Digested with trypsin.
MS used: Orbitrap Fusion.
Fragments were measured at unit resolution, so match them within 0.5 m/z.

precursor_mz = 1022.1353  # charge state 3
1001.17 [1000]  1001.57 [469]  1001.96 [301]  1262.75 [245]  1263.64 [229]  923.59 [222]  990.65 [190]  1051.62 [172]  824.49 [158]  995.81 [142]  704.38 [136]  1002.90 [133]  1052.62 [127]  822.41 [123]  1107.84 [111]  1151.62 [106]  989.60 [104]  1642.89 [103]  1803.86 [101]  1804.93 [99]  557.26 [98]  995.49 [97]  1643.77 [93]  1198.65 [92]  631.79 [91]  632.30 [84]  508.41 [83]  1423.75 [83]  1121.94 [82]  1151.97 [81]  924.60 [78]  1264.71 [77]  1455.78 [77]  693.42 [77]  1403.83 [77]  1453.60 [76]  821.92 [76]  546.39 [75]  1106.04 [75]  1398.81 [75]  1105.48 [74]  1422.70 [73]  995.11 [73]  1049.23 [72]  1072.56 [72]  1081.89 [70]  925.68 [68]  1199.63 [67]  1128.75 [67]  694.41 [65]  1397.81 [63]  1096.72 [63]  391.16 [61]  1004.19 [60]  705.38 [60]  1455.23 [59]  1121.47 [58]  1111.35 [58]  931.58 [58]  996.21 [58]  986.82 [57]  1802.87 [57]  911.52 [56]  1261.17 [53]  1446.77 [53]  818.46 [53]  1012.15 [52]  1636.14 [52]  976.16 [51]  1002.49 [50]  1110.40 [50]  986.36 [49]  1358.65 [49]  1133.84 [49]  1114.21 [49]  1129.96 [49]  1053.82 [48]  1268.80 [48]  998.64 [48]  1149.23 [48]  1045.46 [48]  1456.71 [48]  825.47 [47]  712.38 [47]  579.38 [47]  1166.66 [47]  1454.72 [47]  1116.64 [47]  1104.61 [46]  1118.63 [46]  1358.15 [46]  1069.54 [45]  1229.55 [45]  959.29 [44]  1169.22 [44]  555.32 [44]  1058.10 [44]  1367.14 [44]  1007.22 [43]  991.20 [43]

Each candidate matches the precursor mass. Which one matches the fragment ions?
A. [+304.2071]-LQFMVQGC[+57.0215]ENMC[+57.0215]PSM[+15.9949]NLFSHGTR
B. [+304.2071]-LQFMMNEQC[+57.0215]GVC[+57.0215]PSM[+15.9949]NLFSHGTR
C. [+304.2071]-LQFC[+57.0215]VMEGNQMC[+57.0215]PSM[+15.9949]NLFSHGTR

A, peptide [+304.2071]-LQFMVQGC[+57.0215]ENMC[+57.0215]PSM[+15.9949]NLFSHGTR.

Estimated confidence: fairly confident
What each peak is: {"b2": 546.39, "y5": 557.26, "y11^2": 631.79, "b3": 693.42, "y6": 704.38, "y6 13C": 705.38, "b11^2": 821.92, "b4": 824.49, "b4 13C": 825.47, "b5": 923.59, "b5 13C": 924.60, "y8": 931.58, "b6": 1051.62, "b6 13C": 1052.62, "y11": 1262.75, "y11 13C": 1263.64, "b8": 1268.80, "b9": 1397.81, "y12": 1422.70, "b11": 1642.89, "b11 13C": 1643.77, "b12": 1802.87}